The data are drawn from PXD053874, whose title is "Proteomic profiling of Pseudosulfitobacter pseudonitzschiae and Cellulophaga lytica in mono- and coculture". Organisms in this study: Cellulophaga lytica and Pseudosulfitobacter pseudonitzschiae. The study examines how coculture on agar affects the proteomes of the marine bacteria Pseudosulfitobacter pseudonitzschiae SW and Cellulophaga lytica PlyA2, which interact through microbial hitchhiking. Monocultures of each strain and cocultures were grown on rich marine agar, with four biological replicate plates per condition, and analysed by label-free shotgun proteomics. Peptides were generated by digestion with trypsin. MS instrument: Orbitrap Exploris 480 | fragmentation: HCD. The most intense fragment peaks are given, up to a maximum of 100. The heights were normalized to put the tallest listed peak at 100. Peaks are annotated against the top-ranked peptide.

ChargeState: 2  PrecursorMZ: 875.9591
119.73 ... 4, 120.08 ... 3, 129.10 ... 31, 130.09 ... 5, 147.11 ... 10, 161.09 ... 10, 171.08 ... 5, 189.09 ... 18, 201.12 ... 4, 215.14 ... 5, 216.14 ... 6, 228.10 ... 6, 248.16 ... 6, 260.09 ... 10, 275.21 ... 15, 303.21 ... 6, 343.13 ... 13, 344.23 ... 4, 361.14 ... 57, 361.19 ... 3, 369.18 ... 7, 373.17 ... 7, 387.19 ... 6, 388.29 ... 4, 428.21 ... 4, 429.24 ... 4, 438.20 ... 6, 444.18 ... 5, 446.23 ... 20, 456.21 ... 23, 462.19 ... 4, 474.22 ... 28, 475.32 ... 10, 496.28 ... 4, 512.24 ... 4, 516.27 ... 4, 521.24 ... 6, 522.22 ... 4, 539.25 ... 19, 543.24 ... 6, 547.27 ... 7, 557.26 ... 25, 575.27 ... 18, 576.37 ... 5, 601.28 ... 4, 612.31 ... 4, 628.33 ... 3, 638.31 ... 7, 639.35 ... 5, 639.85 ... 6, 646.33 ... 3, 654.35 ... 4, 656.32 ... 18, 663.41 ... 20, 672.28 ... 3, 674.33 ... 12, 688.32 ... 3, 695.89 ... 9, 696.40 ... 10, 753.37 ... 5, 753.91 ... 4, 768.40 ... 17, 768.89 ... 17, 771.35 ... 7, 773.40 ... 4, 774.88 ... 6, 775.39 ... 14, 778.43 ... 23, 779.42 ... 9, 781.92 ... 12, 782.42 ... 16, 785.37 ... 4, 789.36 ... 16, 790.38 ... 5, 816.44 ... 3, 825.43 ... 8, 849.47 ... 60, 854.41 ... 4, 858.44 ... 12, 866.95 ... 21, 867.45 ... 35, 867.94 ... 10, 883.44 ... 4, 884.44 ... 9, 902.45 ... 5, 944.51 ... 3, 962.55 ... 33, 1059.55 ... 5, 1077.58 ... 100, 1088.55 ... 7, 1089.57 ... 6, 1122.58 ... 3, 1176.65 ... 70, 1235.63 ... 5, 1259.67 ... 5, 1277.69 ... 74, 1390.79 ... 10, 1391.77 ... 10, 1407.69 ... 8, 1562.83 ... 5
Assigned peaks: 147.11 y1 +K | 275.21 y2 +K | 388.29 y3 +I | 475.32 y4 +S | 576.37 y5 +T | 663.41 y6 +S | 778.43 y7 +D | 849.47 y8 +A | 962.55 y9 +I | 1077.58 y10 +D | 1176.65 y11 +V | 1277.69 y12 +T | 639.35 y12++ | 1390.79 y13 +L | 695.89 y13++ | 1562.83 y15 +GD | 781.92 y15++ | 825.43 y16++ +S | 189.09 b2 +TS | 361.14 b4 +GD | 474.22 b5 +L | 575.27 b6 +T | 674.33 b7 +V | 789.36 b8 +D | 902.45 b9 +I | 129.10 y1-H2O | 130.09 y1-NH3 | 773.40 y15-NH3++ | 171.08 b2-H2O | 228.10 b3-H2O | 343.13 b4-H2O | 456.21 b5-H2O | 557.26 b6-H2O | 656.32 b7-H2O | 771.35 b8-H2O | 884.44 b9-H2O | 161.09 a2 | 446.23 a5 | 547.27 a6 | 866.95 precursor-H2O++ | 867.45 precursor-NH3++ | 201.12 internal-TV | 215.14 internal-LT | 260.09 internal-SGD | 373.17 internal-SGDL | 387.19 internal-GDLT | 429.24 internal-DLTV | 639.85 y12++ isotope | 696.40 y13++ isotope | 782.42 y15++ isotope
Peptide: TSGDLTVDIADSTSIKK
Reliability: confident, 99%
PTMs: none; Chemical formula: C73H127N19O30; Bond coverage: 15 of 16; Protein match: dTDP-4-dehydrorhamnose reductase (Celly_0383, F0RI92); Measured neutral mass: 1749.904 Da